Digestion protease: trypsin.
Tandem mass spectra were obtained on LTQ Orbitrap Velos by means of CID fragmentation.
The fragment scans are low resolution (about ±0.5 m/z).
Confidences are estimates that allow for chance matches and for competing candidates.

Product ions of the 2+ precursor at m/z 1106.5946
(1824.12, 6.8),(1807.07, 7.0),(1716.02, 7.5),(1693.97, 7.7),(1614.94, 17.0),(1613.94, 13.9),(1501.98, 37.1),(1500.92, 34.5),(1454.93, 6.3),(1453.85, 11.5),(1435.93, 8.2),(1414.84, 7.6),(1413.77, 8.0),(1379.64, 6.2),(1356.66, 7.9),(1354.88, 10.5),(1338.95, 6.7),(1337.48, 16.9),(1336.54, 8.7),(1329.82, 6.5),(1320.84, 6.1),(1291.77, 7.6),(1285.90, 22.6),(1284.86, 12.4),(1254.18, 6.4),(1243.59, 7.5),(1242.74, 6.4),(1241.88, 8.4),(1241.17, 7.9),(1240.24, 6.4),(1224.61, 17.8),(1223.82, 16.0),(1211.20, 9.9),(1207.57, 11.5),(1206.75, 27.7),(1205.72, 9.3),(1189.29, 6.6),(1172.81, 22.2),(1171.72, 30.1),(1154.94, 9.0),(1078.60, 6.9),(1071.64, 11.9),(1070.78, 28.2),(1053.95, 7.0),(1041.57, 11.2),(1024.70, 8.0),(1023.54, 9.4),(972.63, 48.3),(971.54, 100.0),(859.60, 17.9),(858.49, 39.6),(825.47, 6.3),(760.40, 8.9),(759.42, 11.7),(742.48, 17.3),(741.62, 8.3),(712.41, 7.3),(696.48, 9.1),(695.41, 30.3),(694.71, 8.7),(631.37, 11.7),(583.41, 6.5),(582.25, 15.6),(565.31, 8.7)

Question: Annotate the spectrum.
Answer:
631.37  y5
759.42  y6 +Q
858.49  y7 +V
971.54  y8 +L
1070.78  y9 +V
1171.72  y10 +T
1284.86  y11 +L
1413.77  y12 +E
1500.92  y13 +S
1613.94  y14 +I
712.41  b6
1041.57  b9 +SEL
1354.88  b12 +TVL
1453.85  b13 +V
1824.12  b16 +QEL
582.25  b5-NH3
695.41  b6-NH3
1023.54  b9-H2O
1224.61  b11-NH3
1693.97  b15-NH3
1807.07  b16-NH3
583.41  b5-NH3 iso1
696.48  b6-NH3 iso1
859.60  y7 iso1
972.63  y8 iso1
1071.64  y9 iso1
1172.81  y10 iso1
1414.84  y12 iso1
1454.93  b13 iso1
1501.98  y13 iso1
1614.94  y14 iso1

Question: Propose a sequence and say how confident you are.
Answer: QLDNQISELTVLVQELNQK
P(correct): 99%

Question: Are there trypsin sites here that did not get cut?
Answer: Missed sites: 0.

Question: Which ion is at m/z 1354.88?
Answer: The identity of the m/z 1354.88 peak is b12: the first 12 residues (QLDNQISELTVL), charge 1+.

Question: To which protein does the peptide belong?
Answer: Chromosome partition protein Smc (p115, Q5ZZM9, Mesomycoplasma hyopneumoniae), residues 687 to 705.

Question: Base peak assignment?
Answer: The signal at m/z 971.54 corresponds to y8, namely the last 8 residues (LVQELNQK), charge 1+.